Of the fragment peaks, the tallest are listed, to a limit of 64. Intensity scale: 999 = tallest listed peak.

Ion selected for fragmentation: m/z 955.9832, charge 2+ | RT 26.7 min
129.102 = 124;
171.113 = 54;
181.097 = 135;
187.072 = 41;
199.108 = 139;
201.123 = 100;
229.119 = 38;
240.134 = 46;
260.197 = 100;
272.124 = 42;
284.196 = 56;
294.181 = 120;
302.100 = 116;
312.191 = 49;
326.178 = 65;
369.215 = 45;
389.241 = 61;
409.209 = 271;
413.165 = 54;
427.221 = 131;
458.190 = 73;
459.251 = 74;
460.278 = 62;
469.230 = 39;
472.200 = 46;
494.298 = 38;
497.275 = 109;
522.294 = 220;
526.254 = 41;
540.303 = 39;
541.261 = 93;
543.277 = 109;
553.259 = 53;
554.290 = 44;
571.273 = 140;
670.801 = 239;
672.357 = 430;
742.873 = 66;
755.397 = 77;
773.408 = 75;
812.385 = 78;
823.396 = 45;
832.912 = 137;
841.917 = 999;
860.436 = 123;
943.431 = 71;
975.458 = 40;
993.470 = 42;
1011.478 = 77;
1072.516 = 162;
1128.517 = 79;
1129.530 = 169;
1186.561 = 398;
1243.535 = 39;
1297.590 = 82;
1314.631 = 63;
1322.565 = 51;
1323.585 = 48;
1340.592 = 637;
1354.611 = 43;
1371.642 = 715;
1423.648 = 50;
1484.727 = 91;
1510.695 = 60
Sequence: DLPTIGQGGPDSTPDAEKI
ID confidence: 45%
Alternative assignments: DLPTIGQGGPDSTPDAEKL, probability 45%
Neutral mass: 1909.952 Da
Fragment annotation (top candidate):
  260.197 y2 +KI
  389.241 y3 +E
  460.278 y4 +A
  672.357 y6 +PD
  773.408 y7 +T
  860.436 y8 +S
  975.458 y9 +D
  1072.516 y10 +P
  1129.530 y11 +G
  1186.561 y12 +G
  1314.631 y13 +Q
  1371.642 y14 +G
  1484.727 y15 +I
  742.873 y15 2+
  841.917 y17 2+ +PT
  229.119 b2 +DL
  427.221 b4 +PT
  540.303 b5 +I
  755.397 y7-H2O
  1297.590 y13-NH3
  1354.611 y14-NH3
  832.912 y17-H2O 2+
  409.209 b4-H2O
  522.294 b5-H2O
  201.123 a2
  171.113 internal-IG
  181.097 internal-PT-H2O
  187.072 internal-DA
  199.108 internal-PT
  294.181 internal-LPT-H2O
  312.191 internal-LPT
  369.215 internal-PTIG
  413.165 internal-PDAE
  497.275 internal-PTIGQ
  541.261 internal-PDAEK
  554.290 internal-PTIGQG

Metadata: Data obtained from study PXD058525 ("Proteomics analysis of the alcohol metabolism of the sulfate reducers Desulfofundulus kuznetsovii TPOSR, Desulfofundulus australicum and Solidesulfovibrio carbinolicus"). Recorded for this sample: organism: Desulfofundulus kuznetsovii; strain: TPOSR; material: cells; genotype: wild type; treatment: electron donor: lactate (control); dose: 20 mM; time: mid-exponential phase; setting: 55 °C. Digestion was done with trypsin. MS2 spectra: HCD, acquired on Orbitrap Exploris 480.